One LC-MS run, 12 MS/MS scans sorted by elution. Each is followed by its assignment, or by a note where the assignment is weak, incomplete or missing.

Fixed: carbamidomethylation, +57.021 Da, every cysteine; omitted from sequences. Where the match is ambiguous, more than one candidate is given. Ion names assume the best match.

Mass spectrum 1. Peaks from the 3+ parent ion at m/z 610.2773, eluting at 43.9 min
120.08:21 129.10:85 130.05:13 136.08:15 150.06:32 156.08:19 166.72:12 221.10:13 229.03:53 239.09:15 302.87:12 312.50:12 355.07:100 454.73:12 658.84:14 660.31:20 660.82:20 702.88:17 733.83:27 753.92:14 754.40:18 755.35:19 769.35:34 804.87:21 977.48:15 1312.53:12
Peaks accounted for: 136.08 [imm. Y], 150.06 [y1], 221.10 [y2], 660.31 [b11 2+], 660.82 [b11 2+ 13C], 733.83 [b12 2+], 769.35 [b13 2+], 804.87 [b14 2+]
Proposed peptide: KLAEQAERYDDM[Oxidation]AAAM (prob. 0.90)
From protein: 14-3-3 protein beta/alpha (YWHAB, P31946)

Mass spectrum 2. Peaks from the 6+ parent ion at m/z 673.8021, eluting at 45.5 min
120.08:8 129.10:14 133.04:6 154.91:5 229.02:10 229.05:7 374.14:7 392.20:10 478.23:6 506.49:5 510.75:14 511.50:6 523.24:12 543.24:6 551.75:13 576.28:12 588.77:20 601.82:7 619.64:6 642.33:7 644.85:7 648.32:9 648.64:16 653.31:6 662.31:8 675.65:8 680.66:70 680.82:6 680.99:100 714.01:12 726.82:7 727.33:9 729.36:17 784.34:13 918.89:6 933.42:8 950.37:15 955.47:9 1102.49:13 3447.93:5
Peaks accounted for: 120.08 [imm. F], 133.04 [imm. C(cam)], 392.20 [y6 2+], 576.28 [y14 3+], 588.77 [b10 2+], 648.32 [y16 3+], 653.31 [b11-H2O 2+], 662.31 [b11 2+], 680.66 [y17 3+], 680.99 [y17 3+ 13C], 726.82 [b12 2+], 727.33 [b12 2+ 13C], 784.34 [b13 2+], 950.37 [b16 2+]
Proposed peptide: KDSAQRDDM[Oxidation]IFEDCGDVPSEPKERGDFNHERGER (prob. 0.90)
From protein: Sodium/potassium-transporting ATPase subunit beta-1 (ATP1B1, P05026)

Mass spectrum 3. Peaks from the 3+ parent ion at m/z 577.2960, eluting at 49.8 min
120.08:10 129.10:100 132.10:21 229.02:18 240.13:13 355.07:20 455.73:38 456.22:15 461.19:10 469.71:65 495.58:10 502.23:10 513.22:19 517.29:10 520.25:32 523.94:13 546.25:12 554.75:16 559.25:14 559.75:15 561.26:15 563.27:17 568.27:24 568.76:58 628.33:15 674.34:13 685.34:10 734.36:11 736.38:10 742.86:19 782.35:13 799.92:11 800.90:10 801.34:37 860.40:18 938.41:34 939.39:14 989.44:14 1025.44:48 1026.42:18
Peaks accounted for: 455.73 [b9-NH3 2+], 520.25 [b10-NH3 2+], 561.26 [y4], 628.33 [b6], 674.34 [y5], 860.40 [y7], 989.44 [y8]
Proposed peptide: KSQVNALEGELEEQR (prob. 0.90)
From protein: Huntingtin-interacting protein 1-related protein (HIP1R, O75146)

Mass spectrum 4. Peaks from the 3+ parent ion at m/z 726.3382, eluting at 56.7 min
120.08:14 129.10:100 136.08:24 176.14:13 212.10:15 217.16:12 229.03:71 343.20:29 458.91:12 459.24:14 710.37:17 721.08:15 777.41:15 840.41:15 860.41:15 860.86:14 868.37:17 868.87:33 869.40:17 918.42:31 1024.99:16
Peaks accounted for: 129.10 [b2 2+], 136.08 [imm. Y], 343.20 [y3], 777.41 [b6], 868.37 [b14 2+], 868.87 [b14 2+ 13C]
Proposed peptide: KKYEDICPSTHNM[Oxidation]DVPNI (prob. 0.60)

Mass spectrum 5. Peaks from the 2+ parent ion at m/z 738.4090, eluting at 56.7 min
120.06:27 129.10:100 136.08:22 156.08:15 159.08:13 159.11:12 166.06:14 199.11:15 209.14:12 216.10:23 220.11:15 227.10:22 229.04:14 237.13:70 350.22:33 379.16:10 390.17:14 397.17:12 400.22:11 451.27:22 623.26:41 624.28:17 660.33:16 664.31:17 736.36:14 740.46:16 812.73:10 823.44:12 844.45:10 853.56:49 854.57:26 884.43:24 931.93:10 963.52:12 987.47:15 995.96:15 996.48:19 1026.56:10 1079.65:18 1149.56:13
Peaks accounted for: 120.06 [y1], 136.08 [imm. Y], 159.08 [y2-H2O], 216.10 [y3-H2O], 379.16 [y4-H2O], 390.17 [internal PEY], 397.17 [y4], 400.22 [b4], 623.26 [y6], 736.36 [y7], 740.46 [b7], 853.56 [b8], 1079.65 [b10]
Proposed peptide: KVGDKVLLPEYGGT (prob. 0.90)
From protein: 10 kDa heat shock protein, mitochondrial (HSPE1, P61604)

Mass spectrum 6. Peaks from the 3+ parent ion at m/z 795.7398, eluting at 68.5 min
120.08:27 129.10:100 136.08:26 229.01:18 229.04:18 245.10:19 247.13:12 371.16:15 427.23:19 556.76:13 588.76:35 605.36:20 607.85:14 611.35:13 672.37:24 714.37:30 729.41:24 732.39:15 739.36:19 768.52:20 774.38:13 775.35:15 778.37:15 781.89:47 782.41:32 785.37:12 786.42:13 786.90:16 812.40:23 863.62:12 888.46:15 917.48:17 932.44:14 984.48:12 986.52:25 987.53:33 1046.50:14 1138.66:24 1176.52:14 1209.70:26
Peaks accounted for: 120.08 [imm. F], 371.16 [internal PSAD], 588.76 [y10 2+], 605.36 [b12 2+], 768.52 [b7], 785.37 [y7], 932.44 [y8], 1138.66 [b11], 1176.52 [y10], 1209.70 [b12]
Proposed peptide: KRVIISAPSADAPM[Oxidation]FVMGVNHE (prob. 0.55)

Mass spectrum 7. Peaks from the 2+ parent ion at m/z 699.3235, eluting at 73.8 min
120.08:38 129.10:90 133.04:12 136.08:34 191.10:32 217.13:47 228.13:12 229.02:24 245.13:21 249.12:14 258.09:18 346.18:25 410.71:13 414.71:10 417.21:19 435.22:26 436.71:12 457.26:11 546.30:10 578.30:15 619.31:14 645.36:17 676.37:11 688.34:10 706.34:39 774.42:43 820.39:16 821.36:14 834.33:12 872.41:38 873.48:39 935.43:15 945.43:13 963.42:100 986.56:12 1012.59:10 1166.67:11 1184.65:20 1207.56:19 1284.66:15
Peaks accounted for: 120.08 [imm. F], 133.04 [imm. C(cam)], 191.10 [y2], 346.18 [internal PFT], 417.21 [y4-H2O], 435.22 [y4], 619.31 [b5], 688.34 [b6-H2O], 706.34 [b6], 935.43 [a8], 945.43 [b8-H2O], 963.42 [b8], 1207.56 [b10]
Proposed peptide: KIFDDSPCPFTA (prob. 0.90)
From protein: Choline transporter-like protein 2 (SLC44A2, Q8IWA5)

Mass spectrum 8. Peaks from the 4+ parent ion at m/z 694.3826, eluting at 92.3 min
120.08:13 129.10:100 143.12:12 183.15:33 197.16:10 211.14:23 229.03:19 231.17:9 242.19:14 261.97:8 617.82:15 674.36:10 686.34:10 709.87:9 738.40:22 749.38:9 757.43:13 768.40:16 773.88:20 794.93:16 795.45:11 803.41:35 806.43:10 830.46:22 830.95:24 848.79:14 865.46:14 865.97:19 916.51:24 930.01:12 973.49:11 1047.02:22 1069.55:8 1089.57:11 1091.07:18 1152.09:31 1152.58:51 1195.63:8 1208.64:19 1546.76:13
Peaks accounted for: 120.08 [imm. F], 231.17 [y2], 242.19 [b2], 738.40 [b14 2+], 803.41 [y7], 830.46 [b16 2+], 848.79 [b24 3+], 865.97 [b17 2+], 916.51 [y8], 930.01 [b18 2+], 1208.64 [b22 2+]
Proposed peptide: KIPIFSAAGLPHNEIAAQICRQAGLV (prob. 0.90)

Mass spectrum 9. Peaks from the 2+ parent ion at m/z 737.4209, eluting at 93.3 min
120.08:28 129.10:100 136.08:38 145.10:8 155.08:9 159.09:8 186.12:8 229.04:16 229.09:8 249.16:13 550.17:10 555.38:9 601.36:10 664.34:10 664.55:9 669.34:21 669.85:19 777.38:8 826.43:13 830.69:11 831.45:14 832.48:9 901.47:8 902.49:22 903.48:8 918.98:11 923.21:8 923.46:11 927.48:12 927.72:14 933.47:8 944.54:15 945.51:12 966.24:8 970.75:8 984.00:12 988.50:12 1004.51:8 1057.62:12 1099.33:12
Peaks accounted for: 555.38 [b5], 831.45 [b7], 944.54 [b8], 1057.62 [b9]
Proposed peptide: KTVLIM[Oxidation]ELINNVA (prob. 0.90)
From protein: ATP synthase F(1) complex subunit beta, mitochondrial (ATP5F1B, P06576)

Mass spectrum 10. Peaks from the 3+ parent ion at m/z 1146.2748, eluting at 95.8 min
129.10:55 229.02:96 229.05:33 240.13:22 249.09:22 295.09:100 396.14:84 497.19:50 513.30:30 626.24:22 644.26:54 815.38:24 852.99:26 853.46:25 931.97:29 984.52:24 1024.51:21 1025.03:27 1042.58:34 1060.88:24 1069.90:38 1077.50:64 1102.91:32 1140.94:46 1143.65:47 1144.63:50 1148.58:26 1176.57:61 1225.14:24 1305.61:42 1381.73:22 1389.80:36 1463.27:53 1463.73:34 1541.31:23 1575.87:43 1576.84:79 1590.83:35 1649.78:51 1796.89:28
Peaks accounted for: 240.13 [b2-H2O], 513.30 [b5], 1024.51 [b18 2+], 1042.58 [y10], 1143.65 [y11], 1389.80 [y13], 1575.87 [y15]
Proposed peptide: KEVGVYEALKDDSWLKGEFVTTVQQRGAAVI (prob. 0.60)
Looks chimeric with: KWGDAGAEYVVESTGVFTTM[Oxidation]E, charge 2, m/z 1147.02; its peaks: 295.09 [y2], 396.14 [y3], 497.19 [y4], 644.26 [y5], 1077.50 [b10], 1176.57 [b11], 1305.61 [b12], 1649.78 [b16]

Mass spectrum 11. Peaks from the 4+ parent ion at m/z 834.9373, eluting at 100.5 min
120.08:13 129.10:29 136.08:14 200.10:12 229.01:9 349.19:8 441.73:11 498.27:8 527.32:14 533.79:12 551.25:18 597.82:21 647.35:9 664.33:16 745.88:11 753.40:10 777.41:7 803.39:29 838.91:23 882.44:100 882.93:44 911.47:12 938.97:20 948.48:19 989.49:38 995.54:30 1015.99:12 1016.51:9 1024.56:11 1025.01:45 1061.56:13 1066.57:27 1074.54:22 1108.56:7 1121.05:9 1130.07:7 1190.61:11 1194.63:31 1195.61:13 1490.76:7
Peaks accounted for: 120.08 [imm. F], 664.33 [y14-H2O 2+], 777.41 [b14 2+], 911.47 [b8], 989.49 [y10], 1024.56 [b9]
Proposed peptide: KVIHDNFGIVEGLMTTVHAITATQKTVDGPSG (prob. 0.60)

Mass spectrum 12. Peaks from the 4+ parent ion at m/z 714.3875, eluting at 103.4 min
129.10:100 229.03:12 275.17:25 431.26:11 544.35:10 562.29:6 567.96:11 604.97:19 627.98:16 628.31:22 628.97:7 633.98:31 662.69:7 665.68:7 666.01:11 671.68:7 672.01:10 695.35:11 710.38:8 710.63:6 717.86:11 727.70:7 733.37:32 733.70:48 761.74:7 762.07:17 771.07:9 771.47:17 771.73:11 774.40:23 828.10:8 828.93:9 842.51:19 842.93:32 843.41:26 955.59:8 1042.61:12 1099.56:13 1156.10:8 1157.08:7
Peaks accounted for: 275.17 [y3], 431.26 [y5], 544.35 [y6], 562.29 [b14 3+], 604.97 [b15 3+], 633.98 [b16 3+], 671.68 [b17 3+], 672.01 [b17 3+ 13C], 695.35 [b18 3+], 717.86 [b12 2+], 733.37 [b20 3+], 733.70 [b20 3+ 13C], 771.07 [b21 3+], 771.47 [y9], 774.40 [b13 2+], 842.51 [y10], 842.93 [b14 2+], 955.59 [y11], 1042.61 [y12], 1099.56 [b20 2+], 1156.10 [b21 2+]
Proposed peptide: KGSDFDCELRLLIHQSLAGGIIGVKGA (prob. 0.90)
From protein: Heterogeneous nuclear ribonucleoprotein K (HNRNPK, P61978)

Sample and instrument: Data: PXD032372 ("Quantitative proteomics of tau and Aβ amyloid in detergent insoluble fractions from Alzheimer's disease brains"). Derived from Homo sapiens. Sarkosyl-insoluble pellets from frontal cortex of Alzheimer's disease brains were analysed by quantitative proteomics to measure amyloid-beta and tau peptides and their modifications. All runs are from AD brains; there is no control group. Protein cleavage by Lys-N. Recorded with HCD fragmentation (instrument: Orbitrap Eclipse).